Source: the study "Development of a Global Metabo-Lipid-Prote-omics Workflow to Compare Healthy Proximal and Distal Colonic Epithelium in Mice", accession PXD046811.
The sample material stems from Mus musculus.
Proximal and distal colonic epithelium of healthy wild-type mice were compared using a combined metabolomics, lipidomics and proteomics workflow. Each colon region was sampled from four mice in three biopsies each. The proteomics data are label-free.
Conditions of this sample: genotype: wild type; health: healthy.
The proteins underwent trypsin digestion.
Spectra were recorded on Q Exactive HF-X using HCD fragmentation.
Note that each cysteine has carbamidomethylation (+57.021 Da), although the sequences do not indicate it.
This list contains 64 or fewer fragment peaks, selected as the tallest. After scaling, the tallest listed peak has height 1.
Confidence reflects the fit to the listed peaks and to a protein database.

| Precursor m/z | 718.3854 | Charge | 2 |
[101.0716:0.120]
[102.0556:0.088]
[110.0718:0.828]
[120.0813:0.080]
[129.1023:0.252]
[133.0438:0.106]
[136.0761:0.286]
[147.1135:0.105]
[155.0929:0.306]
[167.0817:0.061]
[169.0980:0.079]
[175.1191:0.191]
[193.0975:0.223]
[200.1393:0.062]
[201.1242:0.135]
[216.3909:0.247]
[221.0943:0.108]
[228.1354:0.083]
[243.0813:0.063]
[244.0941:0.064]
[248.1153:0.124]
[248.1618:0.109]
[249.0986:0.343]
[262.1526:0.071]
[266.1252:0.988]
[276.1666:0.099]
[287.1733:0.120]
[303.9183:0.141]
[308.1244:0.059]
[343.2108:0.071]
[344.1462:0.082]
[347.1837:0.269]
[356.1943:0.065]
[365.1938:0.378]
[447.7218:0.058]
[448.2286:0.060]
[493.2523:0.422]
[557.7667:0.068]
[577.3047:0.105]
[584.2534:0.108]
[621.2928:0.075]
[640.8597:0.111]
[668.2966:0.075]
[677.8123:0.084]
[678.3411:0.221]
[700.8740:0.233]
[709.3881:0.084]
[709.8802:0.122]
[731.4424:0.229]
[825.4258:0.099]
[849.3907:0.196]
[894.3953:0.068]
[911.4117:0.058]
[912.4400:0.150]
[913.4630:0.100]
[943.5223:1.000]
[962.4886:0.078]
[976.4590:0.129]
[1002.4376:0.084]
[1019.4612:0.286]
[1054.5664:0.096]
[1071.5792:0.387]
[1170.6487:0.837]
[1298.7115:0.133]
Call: HQVQPDGSLVISR (secure)
Modified residues: none
Elemental formula: C61H102N20O20
Precursor mass error: -1.2 ppm
Measured neutral mass: 1434.756 Da
Ion assignments:
[101.0716:0.120] = imm Q
[102.0556:0.088] = unknown
[110.0718:0.828] = imm H
[120.0813:0.080] = unknown
[129.1023:0.252] = unknown
[133.0438:0.106] = unknown
[136.0761:0.286] = unknown
[147.1135:0.105] = unknown
[155.0929:0.306] = unknown
[167.0817:0.061] = unknown
[169.0980:0.079] = unknown
[175.1191:0.191] = y1+
[193.0975:0.223] = unknown
[200.1393:0.062] = internal-QV-CO
[201.1242:0.135] = internal-SL
[216.3909:0.247] = unknown
[221.0943:0.108] = unknown
[228.1354:0.083] = internal-QV
[243.0813:0.063] = unknown
[244.0941:0.064] = unknown
[248.1153:0.124] = b2-H2O+
[248.1618:0.109] = unknown
[249.0986:0.343] = b2-NH3+
[262.1526:0.071] = y2+
[266.1252:0.988] = b2+
[276.1666:0.099] = unknown
[287.1733:0.120] = unknown
[303.9183:0.141] = unknown
[308.1244:0.059] = unknown
[343.2108:0.071] = unknown
[344.1462:0.082] = unknown
[347.1837:0.269] = b3-H2O+
[356.1943:0.065] = internal-QVQ
[365.1938:0.378] = b3+
[447.7218:0.058] = unknown
[448.2286:0.060] = unknown
[493.2523:0.422] = b4+
[557.7667:0.068] = unknown
[577.3047:0.105] = unknown
[584.2534:0.108] = unknown
[621.2928:0.075] = unknown
[640.8597:0.111] = unknown
[668.2966:0.075] = unknown
[677.8123:0.084] = unknown
[678.3411:0.221] = unknown
[700.8740:0.233] = unknown
[709.3881:0.084] = prec-H2O++
[709.8802:0.122] = prec-NH3++
[731.4424:0.229] = y7+
[825.4258:0.099] = unknown
[849.3907:0.196] = b8+
[894.3953:0.068] = unknown
[911.4117:0.058] = unknown
[912.4400:0.150] = unknown
[913.4630:0.100] = unknown
[943.5223:1.000] = y9+
[962.4886:0.078] = unknown
[976.4590:0.129] = unknown
[1002.4376:0.084] = unknown
[1019.4612:0.286] = unknown
[1054.5664:0.096] = unknown
[1071.5792:0.387] = y10+
[1170.6487:0.837] = y11+
[1298.7115:0.133] = y12+